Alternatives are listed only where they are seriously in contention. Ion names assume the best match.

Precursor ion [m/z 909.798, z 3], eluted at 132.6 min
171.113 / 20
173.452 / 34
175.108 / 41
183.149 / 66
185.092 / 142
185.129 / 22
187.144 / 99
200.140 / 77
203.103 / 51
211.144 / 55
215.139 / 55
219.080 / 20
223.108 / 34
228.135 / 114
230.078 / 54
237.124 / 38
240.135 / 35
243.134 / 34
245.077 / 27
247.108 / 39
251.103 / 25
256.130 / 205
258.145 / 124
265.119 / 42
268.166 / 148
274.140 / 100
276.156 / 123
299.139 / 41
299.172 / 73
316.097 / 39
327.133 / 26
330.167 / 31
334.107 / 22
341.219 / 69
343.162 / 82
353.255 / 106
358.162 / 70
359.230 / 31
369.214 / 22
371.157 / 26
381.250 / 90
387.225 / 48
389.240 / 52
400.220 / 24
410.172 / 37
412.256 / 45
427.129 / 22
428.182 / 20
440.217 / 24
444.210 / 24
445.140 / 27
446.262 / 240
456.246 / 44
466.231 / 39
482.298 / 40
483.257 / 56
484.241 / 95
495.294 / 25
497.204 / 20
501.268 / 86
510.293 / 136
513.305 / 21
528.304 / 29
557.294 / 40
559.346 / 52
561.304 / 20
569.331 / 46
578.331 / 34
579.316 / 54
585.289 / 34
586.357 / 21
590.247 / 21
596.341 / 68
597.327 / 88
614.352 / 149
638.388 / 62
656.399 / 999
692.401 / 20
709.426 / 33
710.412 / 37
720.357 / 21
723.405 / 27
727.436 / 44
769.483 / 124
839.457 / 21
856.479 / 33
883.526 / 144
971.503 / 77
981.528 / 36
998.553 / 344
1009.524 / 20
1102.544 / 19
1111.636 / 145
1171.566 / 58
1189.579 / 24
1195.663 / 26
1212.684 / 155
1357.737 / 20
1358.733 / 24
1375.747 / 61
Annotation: 276.156 = y_2, 389.240 = y_3, 446.262 = y_4, 559.346 = y_5, 656.399 = y_6, 769.483 = y_7, 883.526 = y_8, 998.553 = y_9, 1111.636 = y_10, 1212.684 = y_11, 1375.747 = y_12, 203.103 = b_2, 274.140 = b_3, 387.225 = b_4, 501.268 = b_5, 614.352 = b_6, 727.436 = b_7, 856.479 = b_8, 971.503 = b_9, 1102.544 = b_10, 1189.579 = b_11, 258.145 = y_2-18, 638.388 = y_6-18, 981.528 = y_9-17, 1195.663 = y_11-17, 1357.737 = y_12-18, 1358.733 = y_12-17, 185.092 = b_2-18, 256.130 = b_3-18, 369.214 = b_4-18, 483.257 = b_5-18, 484.241 = b_5-17, 596.341 = b_6-18, 597.327 = b_6-17, 709.426 = b_7-18, 710.412 = b_7-17, 839.457 = b_8-17, 1171.566 = b_11-18, 175.108 = a_2, 359.230 = a_4, 586.357 = a_6, 171.113 = internal LG, 183.149 = internal LP-28, 185.129 = internal AL, 187.144 = internal TI-28, 200.140 = internal LN-28, 211.144 = internal LP, 215.139 = internal TI, 219.080 = internal MS, 223.108 = internal SY-28, 228.135 = internal LN, 230.078 = internal DN, 237.124 = internal YT-28, 243.134 = internal LE, 245.077 = internal ED, 247.108 = internal YT-18, 251.103 = internal SY, 265.119 = internal YT, 268.166 = internal PLG, 299.139 = internal YY-28, 299.172 = internal ALN, 316.097 = internal DMS-18, 327.133 = internal YY, 330.167 = internal TID, 334.107 = internal DMS, 341.219 = internal LNI, 343.162 = internal IDN, 358.162 = internal LED, 381.250 = internal LPLG, 400.220 = internal TALN, 410.172 = internal YYT-18, 412.256 = internal ALNI, 428.182 = internal YYT, 440.217 = internal DNLP, 444.210 = internal TIDN, 456.246 = internal IDNL, 510.293 = internal PLGLE
Candidate: TTALNILEDMSYYTIDNLPLGLEK - 99%
Formula: C122H195N27O41S | Precursor neutral mass: 2726.372 Da

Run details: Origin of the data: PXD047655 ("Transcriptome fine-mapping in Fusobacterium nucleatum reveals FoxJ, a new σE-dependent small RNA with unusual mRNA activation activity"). Taxonomy: Fusobacterium nucleatum subsp. nucleatum ATCC 23726. Sample details: strain: ATCC 23726; material: cells; genome: NZ_CP028109.1. The digestion used trypsin. Instrument used: Orbitrap Fusion. Fragmentation used: HCD.